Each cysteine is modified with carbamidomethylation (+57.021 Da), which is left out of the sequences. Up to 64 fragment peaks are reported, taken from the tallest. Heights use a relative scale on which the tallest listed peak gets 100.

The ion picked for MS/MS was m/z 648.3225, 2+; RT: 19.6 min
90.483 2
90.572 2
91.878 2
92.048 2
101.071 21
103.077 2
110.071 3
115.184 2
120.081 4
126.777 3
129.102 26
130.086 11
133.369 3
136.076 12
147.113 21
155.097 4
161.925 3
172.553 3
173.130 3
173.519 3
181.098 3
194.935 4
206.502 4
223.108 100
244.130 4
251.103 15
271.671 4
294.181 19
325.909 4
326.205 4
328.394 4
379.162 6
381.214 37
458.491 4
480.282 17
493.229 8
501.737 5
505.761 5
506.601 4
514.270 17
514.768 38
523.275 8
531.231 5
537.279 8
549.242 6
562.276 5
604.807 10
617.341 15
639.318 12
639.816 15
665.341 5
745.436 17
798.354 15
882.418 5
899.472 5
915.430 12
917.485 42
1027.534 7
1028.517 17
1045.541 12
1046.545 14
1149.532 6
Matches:
* SYQGDKHVSFK | 99%
Monoisotopic mass: 1294.6306 Da
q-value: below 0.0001
Residues the ladder does not order: G4-D5
Peak annotations:
101.071,imm Q
110.071,imm H
120.081,imm F
129.102,y1-H2O
130.086,y1-NH3
136.076,imm Y
147.113,y1
223.108,a2
244.130,internal DK
251.103,b2
294.181,y2
379.162,b3
381.214,y3
480.282,y4
501.737,b9^2+
514.270,y9-H2O^2+
523.275,y9^2+
604.807,y10^2+
617.341,y5
639.318,precursor-H2O^2+
639.816,precursor-NH3^2+
745.436,y6
798.354,b7-H2O
899.472,y8-H2O
915.430,b8
917.485,y8
1027.534,y9-H2O
1028.517,y9-NH3
1045.541,y9
1046.545,y9 13C
1149.532,b10

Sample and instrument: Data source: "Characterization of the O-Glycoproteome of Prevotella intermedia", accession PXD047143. Taxon: Prevotella intermedia ATCC 25611 = DSM 20706. Sample details: strain: ATCC 25611. Protease used: trypsin. These spectra were measured on Orbitrap Fusion Lumos.